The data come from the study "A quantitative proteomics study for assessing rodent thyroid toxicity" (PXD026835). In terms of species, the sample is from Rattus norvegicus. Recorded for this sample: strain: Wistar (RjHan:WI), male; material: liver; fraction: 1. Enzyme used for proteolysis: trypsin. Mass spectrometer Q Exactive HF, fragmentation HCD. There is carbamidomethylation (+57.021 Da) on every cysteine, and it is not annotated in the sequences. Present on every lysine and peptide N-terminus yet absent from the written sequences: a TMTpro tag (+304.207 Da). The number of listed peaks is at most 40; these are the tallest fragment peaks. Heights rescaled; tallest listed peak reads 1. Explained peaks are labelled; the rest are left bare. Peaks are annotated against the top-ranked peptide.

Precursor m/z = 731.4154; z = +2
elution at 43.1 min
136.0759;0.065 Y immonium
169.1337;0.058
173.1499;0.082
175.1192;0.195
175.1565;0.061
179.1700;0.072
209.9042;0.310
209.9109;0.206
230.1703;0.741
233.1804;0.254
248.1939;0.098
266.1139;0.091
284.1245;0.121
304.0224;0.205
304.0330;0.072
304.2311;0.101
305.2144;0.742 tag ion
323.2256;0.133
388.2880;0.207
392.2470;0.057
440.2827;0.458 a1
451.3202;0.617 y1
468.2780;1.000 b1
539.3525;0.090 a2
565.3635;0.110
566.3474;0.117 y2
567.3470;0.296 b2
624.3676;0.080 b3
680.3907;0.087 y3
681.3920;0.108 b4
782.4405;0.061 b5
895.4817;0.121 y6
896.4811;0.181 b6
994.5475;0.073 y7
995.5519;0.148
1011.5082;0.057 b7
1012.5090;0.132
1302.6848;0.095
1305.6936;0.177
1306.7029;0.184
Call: YVGGTNDK (prob. 99%)
Modifications: only the fixed ones | Chemical formula: C52[13C]14H106N12[15N]4O20 | Monoisotopic mass: 1460.8120 Da | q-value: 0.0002 | Protein: Heme-binding protein 1 (Hebp1, A0A9K3Y6Z3) | Taxon: Rattus norvegicus | Measured neutral mass: 1460.816 Da